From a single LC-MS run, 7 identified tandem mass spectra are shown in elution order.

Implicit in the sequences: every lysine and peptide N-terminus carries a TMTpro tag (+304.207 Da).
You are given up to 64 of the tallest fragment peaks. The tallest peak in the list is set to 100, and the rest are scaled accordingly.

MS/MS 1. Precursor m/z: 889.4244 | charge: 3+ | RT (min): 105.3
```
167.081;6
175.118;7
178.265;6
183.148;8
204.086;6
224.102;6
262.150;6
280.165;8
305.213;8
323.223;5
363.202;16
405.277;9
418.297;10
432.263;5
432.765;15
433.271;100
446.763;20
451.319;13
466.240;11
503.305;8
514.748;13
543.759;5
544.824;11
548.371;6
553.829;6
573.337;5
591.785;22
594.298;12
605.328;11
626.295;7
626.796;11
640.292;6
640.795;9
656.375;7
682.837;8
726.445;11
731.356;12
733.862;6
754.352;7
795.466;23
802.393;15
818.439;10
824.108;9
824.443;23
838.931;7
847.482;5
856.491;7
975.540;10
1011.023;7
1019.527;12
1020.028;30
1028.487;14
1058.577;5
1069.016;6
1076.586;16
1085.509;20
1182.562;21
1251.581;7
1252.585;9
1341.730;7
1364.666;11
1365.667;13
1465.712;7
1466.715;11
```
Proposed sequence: QPPVS(+79.97)PLTLS(+79.97)PGPEAHQGFSR
Assignment confidence: 99%
Could also be: nothing close
Calculated monoisotopic mass: 2665.2627 Da; Error: -4.3 ppm; Order not shown by the fragments: P2-V4, S5-S10, P13-E14, G18-F19
Ion assignments:
```
167.081;6 (?)
175.118;7 (y1)
178.265;6 (?)
183.148;8 (?)
204.086;6 (?)
224.102;6 (?)
262.150;6 (y2)
280.165;8 (?)
305.213;8 (tag ion)
323.223;5 (?)
363.202;16 (?)
405.277;9 (a1)
418.297;10 (?)
432.263;5 (?)
432.765;15 (?)
433.271;100 (b1)
446.763;20 (?)
451.319;13 (?)
466.240;11 (y4)
503.305;8 (?)
514.748;13 (y9(2+))
543.759;5 (?)
544.824;11 (?)
548.371;6 (?)
553.829;6 (?)
573.337;5 (?)
591.785;22 (y11(2+))
594.298;12 (y5)
605.328;11 (?)
626.295;7 (y12-H3PO4(2+))
626.796;11 (y12-H3PO4(2+) M+1)
640.292;6 (?)
640.795;9 (?)
656.375;7 (?)
682.837;8 (y13-H3PO4(2+))
726.445;11 (b4)
731.356;12 (y6)
733.862;6 (?)
754.352;7 (?)
795.466;23 (b5-H3PO4)
802.393;15 (y7)
818.439;10 (?)
824.108;9 (?)
824.443;23 (?)
838.931;7 (?)
847.482;5 (?)
856.491;7 (?)
975.540;10 (?)
1011.023;7 (?)
1019.527;12 (?)
1020.028;30 (?)
1028.487;14 (y9)
1058.577;5 (?)
1069.016;6 (?)
1076.586;16 (?)
1085.509;20 (y10)
1182.562;21 (y11)
1251.581;7 (y12-H3PO4)
1252.585;9 (y12-H3PO4 M+1)
1341.730;7 (?)
1364.666;11 (y13-H3PO4)
1365.667;13 (y13-H3PO4 M+1)
1465.712;7 (y14-H3PO4)
1466.715;11 (y14-H3PO4 M+1)
```

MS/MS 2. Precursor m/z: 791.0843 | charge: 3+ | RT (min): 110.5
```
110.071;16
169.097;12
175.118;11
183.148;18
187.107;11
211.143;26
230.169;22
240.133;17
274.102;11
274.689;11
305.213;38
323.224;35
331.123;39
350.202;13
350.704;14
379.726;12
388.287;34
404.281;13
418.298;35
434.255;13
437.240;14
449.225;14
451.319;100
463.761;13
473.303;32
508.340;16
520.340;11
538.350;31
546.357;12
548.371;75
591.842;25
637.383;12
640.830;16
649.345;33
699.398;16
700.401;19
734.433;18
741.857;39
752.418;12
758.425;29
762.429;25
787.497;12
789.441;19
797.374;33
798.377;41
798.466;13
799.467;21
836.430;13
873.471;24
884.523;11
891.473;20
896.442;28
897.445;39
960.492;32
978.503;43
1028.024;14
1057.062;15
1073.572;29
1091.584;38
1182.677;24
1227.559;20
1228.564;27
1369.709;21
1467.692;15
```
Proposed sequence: ETNLESLPLVDT(+79.97)HSK
Assignment confidence: 95%
Could also be: nothing close
Calculated monoisotopic mass: 2370.2329 Da; Error: -0.8 ppm; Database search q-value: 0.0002; Order not shown by the fragments: T2-N3, P8-H13
Ion assignments:
```
110.071;16 (Imm-H)
169.097;12 (?)
175.118;11 (?)
183.148;18 (?)
187.107;11 (?)
211.143;26 (?)
230.169;22 (?)
240.133;17 (?)
274.102;11 (?)
274.689;11 (?)
305.213;38 (tag ion)
323.224;35 (?)
331.123;39 (?)
350.202;13 (?)
350.704;14 (?)
379.726;12 (y4-H3PO4(2+))
388.287;34 (?)
404.281;13 (?)
418.298;35 (?)
434.255;13 (b1)
437.240;14 (y5-H3PO4(2+))
449.225;14 (?)
451.319;100 (y1)
463.761;13 (?)
473.303;32 (?)
508.340;16 (?)
520.340;11 (y2-H2O)
538.350;31 (y2)
546.357;12 (?)
548.371;75 (?)
591.842;25 (y8-H3PO4(2+))
637.383;12 (?)
640.830;16 (y8(2+))
649.345;33 (b3)
699.398;16 (?)
700.401;19 (?)
734.433;18 (a4)
741.857;39 (?)
752.418;12 (?)
758.425;29 (precursor-H3PO4(3+))
762.429;25 (b4)
787.497;12 (?)
789.441;19 (?)
797.374;33 (?)
798.377;41 (?)
798.466;13 (?)
799.467;21 (?)
836.430;13 (?)
873.471;24 (?)
884.523;11 (?)
891.473;20 (b5)
896.442;28 (?)
897.445;39 (?)
960.492;32 (b6-H2O)
978.503;43 (b6)
1028.024;14 (?)
1057.062;15 (?)
1073.572;29 (b7-H2O)
1091.584;38 (b7)
1182.677;24 (y8-H3PO4)
1227.559;20 (?)
1228.564;27 (?)
1369.709;21 (?)
1467.692;15 (?)
```

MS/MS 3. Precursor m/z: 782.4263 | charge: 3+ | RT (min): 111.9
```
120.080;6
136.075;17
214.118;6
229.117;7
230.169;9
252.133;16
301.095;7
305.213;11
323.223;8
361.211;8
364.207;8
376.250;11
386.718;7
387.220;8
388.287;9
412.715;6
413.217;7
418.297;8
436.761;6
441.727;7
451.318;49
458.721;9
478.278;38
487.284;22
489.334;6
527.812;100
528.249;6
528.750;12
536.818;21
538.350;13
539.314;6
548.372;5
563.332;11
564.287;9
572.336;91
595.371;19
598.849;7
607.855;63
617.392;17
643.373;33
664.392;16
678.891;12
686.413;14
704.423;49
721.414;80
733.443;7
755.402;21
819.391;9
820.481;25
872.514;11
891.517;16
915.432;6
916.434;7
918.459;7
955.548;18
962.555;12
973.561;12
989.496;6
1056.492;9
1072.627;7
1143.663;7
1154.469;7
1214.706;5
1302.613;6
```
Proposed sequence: LAGASPATVAAAAAVGS(+79.97)GSK
Assignment confidence: 99%
Could also be: nothing close
Calculated monoisotopic mass: 2344.2649 Da; Error: -3.3 ppm; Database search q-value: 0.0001; Order not shown by the fragments: G3-A4, P6-A7, G16-S17
Ion assignments:
```
120.080;6 (?)
136.075;17 (?)
214.118;6 (AAA internal)
229.117;7 (?)
230.169;9 (?)
252.133;16 (?)
301.095;7 (?)
305.213;11 (tag ion)
323.223;8 (?)
361.211;8 (y5-H3PO4(2+))
364.207;8 (?)
376.250;11 (?)
386.718;7 (?)
387.220;8 (?)
388.287;9 (?)
412.715;6 (?)
413.217;7 (?)
418.297;8 (b1)
436.761;6 (?)
441.727;7 (?)
451.318;49 (y1)
458.721;9 (?)
478.278;38 (?)
487.284;22 (?)
489.334;6 (b2)
527.812;100 (?)
528.249;6 (?)
528.750;12 (?)
536.818;21 (?)
538.350;13 (y2)
539.314;6 (?)
548.372;5 (?)
563.332;11 (?)
564.287;9 (?)
572.336;91 (?)
595.371;19 (y3)
598.849;7 (?)
607.855;63 (?)
617.392;17 (b4)
643.373;33 (?)
664.392;16 (y4-H3PO4)
678.891;12 (?)
686.413;14 (b5-H2O)
704.423;49 (b5)
721.414;80 (y5-H3PO4)
733.443;7 (?)
755.402;21 (?)
819.391;9 (y5)
820.481;25 (y6-H3PO4)
872.514;11 (b7)
891.517;16 (y7-H3PO4)
915.432;6 (?)
916.434;7 (?)
918.459;7 (y6)
955.548;18 (b8-H2O)
962.555;12 (y8-H3PO4)
973.561;12 (b8)
989.496;6 (y7)
1056.492;9 (?)
1072.627;7 (b9)
1143.663;7 (b10)
1154.469;7 (?)
1214.706;5 (b11)
1302.613;6 (?)
```

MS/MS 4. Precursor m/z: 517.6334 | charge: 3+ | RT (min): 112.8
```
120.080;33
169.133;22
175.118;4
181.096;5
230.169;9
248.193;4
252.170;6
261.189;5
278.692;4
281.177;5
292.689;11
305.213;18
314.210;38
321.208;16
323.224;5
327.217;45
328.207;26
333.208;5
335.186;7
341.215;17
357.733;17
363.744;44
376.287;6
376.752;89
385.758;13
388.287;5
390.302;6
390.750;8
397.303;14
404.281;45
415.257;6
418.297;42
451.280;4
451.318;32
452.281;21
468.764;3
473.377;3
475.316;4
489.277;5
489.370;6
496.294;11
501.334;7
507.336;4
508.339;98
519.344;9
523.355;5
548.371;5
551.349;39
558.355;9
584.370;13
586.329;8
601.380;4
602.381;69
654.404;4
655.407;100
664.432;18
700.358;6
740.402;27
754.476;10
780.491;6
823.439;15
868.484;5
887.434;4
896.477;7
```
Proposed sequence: LTT(+79.97)PVFGK
Assignment confidence: 98%
Could also be: nothing close
Calculated monoisotopic mass: 1549.8766 Da; Error: +1.1 ppm; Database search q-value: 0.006; Order not shown by the fragments: none
Ion assignments:
```
120.080;33 (Imm-F)
169.133;22 (?)
175.118;4 (?)
181.096;5 (?)
230.169;9 (?)
248.193;4 (?)
252.170;6 (?)
261.189;5 (?)
278.692;4 (?)
281.177;5 (?)
292.689;11 (?)
305.213;18 (tag ion)
314.210;38 (?)
321.208;16 (?)
323.224;5 (?)
327.217;45 (?)
328.207;26 (y3(2+))
333.208;5 (?)
335.186;7 (?)
341.215;17 (?)
357.733;17 (?)
363.744;44 (?)
376.287;6 (?)
376.752;89 (?)
385.758;13 (?)
388.287;5 (?)
390.302;6 (a1)
390.750;8 (?)
397.303;14 (?)
404.281;45 (?)
415.257;6 (?)
418.297;42 (b1)
451.280;4 (?)
451.318;32 (y1)
452.281;21 (?)
468.764;3 (?)
473.377;3 (?)
475.316;4 (?)
489.277;5 (?)
489.370;6 (?)
496.294;11 (?)
501.334;7 (b2-H2O)
507.336;4 (?)
508.339;98 (y2)
519.344;9 (b2)
523.355;5 (?)
548.371;5 (?)
551.349;39 (?)
558.355;9 (?)
584.370;13 (?)
586.329;8 (?)
601.380;4 (?)
602.381;69 (b3-H3PO4)
654.404;4 (?)
655.407;100 (y3)
664.432;18 (?)
700.358;6 (b3)
740.402;27 (?)
754.476;10 (y4)
780.491;6 (?)
823.439;15 (?)
868.484;5 (a5)
887.434;4 (?)
896.477;7 (b5)
```

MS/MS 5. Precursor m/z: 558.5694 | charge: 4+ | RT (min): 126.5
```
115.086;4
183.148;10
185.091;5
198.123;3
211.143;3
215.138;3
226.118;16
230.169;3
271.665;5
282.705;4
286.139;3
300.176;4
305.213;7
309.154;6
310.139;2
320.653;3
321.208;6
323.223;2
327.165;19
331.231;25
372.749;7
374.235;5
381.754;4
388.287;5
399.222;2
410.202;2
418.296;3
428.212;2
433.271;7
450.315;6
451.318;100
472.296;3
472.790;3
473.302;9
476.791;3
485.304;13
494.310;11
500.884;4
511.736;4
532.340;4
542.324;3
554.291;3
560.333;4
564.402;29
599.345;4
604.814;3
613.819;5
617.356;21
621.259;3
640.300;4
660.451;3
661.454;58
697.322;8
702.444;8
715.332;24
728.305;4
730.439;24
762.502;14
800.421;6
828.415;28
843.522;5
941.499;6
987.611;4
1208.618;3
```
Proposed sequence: S(+79.97)VSGLLTTTPQTPIK
Assignment confidence: 98%
Could also be: nothing close
Calculated monoisotopic mass: 2230.2471 Da; Error: +0.6 ppm; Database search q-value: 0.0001; Order not shown by the fragments: S1-G4, P10-Q11
Ion assignments:
```
115.086;4 (?)
183.148;10 (PI-CO internal)
185.091;5 (?)
198.123;3 (PQ-CO internal)
211.143;3 (PI internal)
215.138;3 (LT internal)
226.118;16 (PQ internal)
230.169;3 (?)
271.665;5 (?)
282.705;4 (y2(2+))
286.139;3 (?)
300.176;4 (?)
305.213;7 (tag ion)
309.154;6 (TPQ-H2O internal)
310.139;2 (?)
320.653;3 (?)
321.208;6 (?)
323.223;2 (?)
327.165;19 (TPQ internal)
331.231;25 (y3(2+))
372.749;7 (y4-H2O(2+))
374.235;5 (?)
381.754;4 (y4(2+))
388.287;5 (?)
399.222;2 (?)
410.202;2 (?)
418.296;3 (?)
428.212;2 (TTPQ internal)
433.271;7 (?)
450.315;6 (?)
451.318;100 (y1)
472.296;3 (?)
472.790;3 (?)
473.302;9 (b2-H3PO4)
476.791;3 (?)
485.304;13 (y6-H2O(2+))
494.310;11 (y6(2+))
500.884;4 (?)
511.736;4 (?)
532.340;4 (?)
542.324;3 (?)
554.291;3 (?)
560.333;4 (b3-H3PO4)
564.402;29 (y2)
599.345;4 (?)
604.814;3 (?)
613.819;5 (?)
617.356;21 (b4-H3PO4)
621.259;3 (?)
640.300;4 (b3-H2O)
660.451;3 (?)
661.454;58 (y3)
697.322;8 (b4-H2O)
702.444;8 (?)
715.332;24 (b4)
728.305;4 (?)
730.439;24 (b5-H3PO4)
762.502;14 (y4)
800.421;6 (a5)
828.415;28 (b5)
843.522;5 (b6-H3PO4)
941.499;6 (b6)
987.611;4 (y6)
1208.618;3 (?)
```

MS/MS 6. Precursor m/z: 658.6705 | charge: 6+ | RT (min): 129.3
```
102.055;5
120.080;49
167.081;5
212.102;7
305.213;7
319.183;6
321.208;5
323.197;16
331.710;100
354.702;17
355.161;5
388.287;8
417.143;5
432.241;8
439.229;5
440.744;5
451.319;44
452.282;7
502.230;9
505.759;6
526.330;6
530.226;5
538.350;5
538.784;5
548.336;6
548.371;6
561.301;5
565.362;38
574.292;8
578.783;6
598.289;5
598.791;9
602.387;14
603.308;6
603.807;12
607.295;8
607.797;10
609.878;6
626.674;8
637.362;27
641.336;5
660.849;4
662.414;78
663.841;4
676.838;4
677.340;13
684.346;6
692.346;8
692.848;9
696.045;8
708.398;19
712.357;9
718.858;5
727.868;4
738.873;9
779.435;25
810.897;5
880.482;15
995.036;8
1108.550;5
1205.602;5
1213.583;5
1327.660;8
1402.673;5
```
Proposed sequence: FGQAATM(+15.99)EGIGAIGGT(+79.97)PPAFNRPAPGAEFAPNK
Assignment confidence: 90%
Could also be: nothing close
Calculated monoisotopic mass: 3945.9734 Da; Error: +1.5 ppm; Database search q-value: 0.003; Order not shown by the fragments: G2-Q3, M7-G9, I10-A30
Ion assignments:
```
102.055;5 (Imm-E)
120.080;49 (Imm-F)
167.081;5 (?)
212.102;7 (PN internal)
305.213;7 (tag ion)
319.183;6 (?)
321.208;5 (?)
323.197;16 (y3-NH3(2+))
331.710;100 (y3(2+))
354.702;17 (?)
355.161;5 (PGAE internal)
388.287;8 (?)
417.143;5 (?)
432.241;8 (?)
439.229;5 (?)
440.744;5 (?)
451.319;44 (y1)
452.282;7 (b1)
502.230;9 (PGAEF internal)
505.759;6 (?)
526.330;6 (?)
530.226;5 (?)
538.350;5 (?)
538.784;5 (?)
548.336;6 (y2-NH3)
548.371;6 (?)
561.301;5 (?)
565.362;38 (y2)
574.292;8 (?)
578.783;6 (?)
598.289;5 (?)
598.791;9 (?)
602.387;14 (?)
603.308;6 (?)
603.807;12 (?)
607.295;8 (?)
607.797;10 (?)
609.878;6 (?)
626.674;8 (?)
637.362;27 (b3)
641.336;5 (?)
660.849;4 (?)
662.414;78 (y3)
663.841;4 (?)
676.838;4 (?)
677.340;13 (?)
684.346;6 (?)
692.346;8 (?)
692.848;9 (?)
696.045;8 (?)
708.398;19 (b4)
712.357;9 (?)
718.858;5 (?)
727.868;4 (?)
738.873;9 (?)
779.435;25 (b5)
810.897;5 (?)
880.482;15 (b6)
995.036;8 (?)
1108.550;5 (?)
1205.602;5 (?)
1213.583;5 (b9)
1327.660;8 (?)
1402.673;5 (?)
```

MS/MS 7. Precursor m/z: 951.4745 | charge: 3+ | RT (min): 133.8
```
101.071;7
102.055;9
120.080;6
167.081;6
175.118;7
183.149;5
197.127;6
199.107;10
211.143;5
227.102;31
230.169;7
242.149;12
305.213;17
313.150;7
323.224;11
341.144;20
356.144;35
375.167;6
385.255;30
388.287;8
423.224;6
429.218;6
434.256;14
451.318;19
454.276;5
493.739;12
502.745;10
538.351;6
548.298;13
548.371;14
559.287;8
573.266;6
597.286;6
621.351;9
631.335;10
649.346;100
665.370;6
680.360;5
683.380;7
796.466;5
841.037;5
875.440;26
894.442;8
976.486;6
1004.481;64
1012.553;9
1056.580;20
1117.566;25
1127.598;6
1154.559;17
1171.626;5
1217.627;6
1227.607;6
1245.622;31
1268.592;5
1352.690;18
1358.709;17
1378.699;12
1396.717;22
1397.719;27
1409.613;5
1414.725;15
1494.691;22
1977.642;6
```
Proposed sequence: ENTPEELQLPENPYLQTS(+79.97)PLR
Assignment confidence: 98%
Could also be: nothing close
Calculated monoisotopic mass: 2851.3966 Da; Error: +1.8 ppm; Order not shown by the fragments: P4-E5, P10-E11, P13-Y14, L15-S18, P19-L20
Ion assignments:
```
101.071;7 (Imm-Q)
102.055;9 (Imm-E)
120.080;6 (?)
167.081;6 (?)
175.118;7 (y1)
183.149;5 (LP-CO internal)
197.127;6 (?)
199.107;10 (TP internal)
211.143;5 (LP internal)
227.102;31 (PE internal)
230.169;7 (?)
242.149;12 (LQ internal)
305.213;17 (tag ion)
313.150;7 (NTP internal)
323.224;11 (?)
341.144;20 (PEN internal)
356.144;35 (PEE internal)
375.167;6 (NPY internal)
385.255;30 (y3)
388.287;8 (?)
423.224;6 (?)
429.218;6 (?)
434.256;14 (b1)
451.318;19 (?)
454.276;5 (y4-H3PO4)
493.739;12 (?)
502.745;10 (?)
538.351;6 (?)
548.298;13 (b2)
548.371;14 (?)
559.287;8 (?)
573.266;6 (?)
597.286;6 (PEELQ internal)
621.351;9 (a3)
631.335;10 (b3-H2O)
649.346;100 (b3)
665.370;6 (?)
680.360;5 (?)
683.380;7 (y6-H3PO4)
796.466;5 (y7-H3PO4)
841.037;5 (?)
875.440;26 (b5)
894.442;8 (y7)
976.486;6 (a6)
1004.481;64 (b6)
1012.553;9 (?)
1056.580;20 (y9-H3PO4)
1117.566;25 (b7)
1127.598;6 (?)
1154.559;17 (y9)
1171.626;5 (?)
1217.627;6 (a8)
1227.607;6 (b8-H2O)
1245.622;31 (b8)
1268.592;5 (y10)
1352.690;18 (?)
1358.709;17 (b9)
1378.699;12 (?)
1396.717;22 (y12-H3PO4)
1397.719;27 (y12-H3PO4 M+1)
1409.613;5 (?)
1414.725;15 (?)
1494.691;22 (y12)
1977.642;6 (?)
```

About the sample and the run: Phosphoproteomics runs (pSer/pThr/pTyr) of TMT-labelled multiplexed samples, acquired in several TMT batches, each fractionated before LC-MS. Sample details: fraction: 1. Cleaved with trypsin. Note that fragmentation was by HCD.